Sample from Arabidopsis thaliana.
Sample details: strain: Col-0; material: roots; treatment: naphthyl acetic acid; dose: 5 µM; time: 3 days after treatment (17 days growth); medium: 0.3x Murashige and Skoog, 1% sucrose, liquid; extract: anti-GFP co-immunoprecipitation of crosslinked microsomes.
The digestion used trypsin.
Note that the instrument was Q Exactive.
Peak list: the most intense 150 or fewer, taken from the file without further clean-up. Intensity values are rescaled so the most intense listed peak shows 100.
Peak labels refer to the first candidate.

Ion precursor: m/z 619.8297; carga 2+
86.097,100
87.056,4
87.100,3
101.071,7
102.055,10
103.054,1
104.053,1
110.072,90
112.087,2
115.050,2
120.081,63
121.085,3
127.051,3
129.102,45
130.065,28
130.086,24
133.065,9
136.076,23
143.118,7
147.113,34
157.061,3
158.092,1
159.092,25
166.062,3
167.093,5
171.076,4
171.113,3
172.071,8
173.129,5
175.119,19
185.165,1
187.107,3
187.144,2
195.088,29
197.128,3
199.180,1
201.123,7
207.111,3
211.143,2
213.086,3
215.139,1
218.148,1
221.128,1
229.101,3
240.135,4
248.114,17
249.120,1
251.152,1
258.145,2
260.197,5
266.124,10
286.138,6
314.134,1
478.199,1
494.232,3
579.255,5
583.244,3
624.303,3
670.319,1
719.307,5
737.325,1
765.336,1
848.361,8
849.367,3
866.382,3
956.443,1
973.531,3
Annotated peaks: 147.113 = y(1) | 260.197 = y(2) | 973.531 = y(8) | 195.088 = b(2) | 266.124 = b(3) | 478.199 = b(5) | 579.255 = b(6) | 765.336 = b(7) | 866.382 = b(8) | 129.102 = y(1)-H2O | 130.086 = y(1)-NH3 | 248.114 = b(3)-H2O | 848.361 = b(8)-H2O | 167.093 = a(2) | 187.144 = TL-CO internal | 197.128 = TL-H2O internal | 213.086 = PD internal | 215.139 = TL internal | 314.134 = PDT internal | 86.097 = immonium L/I | 110.072 = immonium H | 159.092 = immonium W | 87.100 = immonium L/I 13C | 249.120 = b(3)-H2O 13C | 849.367 = b(8)-H2O 13C
What it could be:
1. HGAPDTWTLIK | almost certain
Modifications: none
Error: -0.5 ppm
Explained intensity: 62%
Cleavages seen: 8 of 10
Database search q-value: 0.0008
Organism: Arabidopsis thaliana
Residues whose order the peaks leave open: H1-G2, P4-D5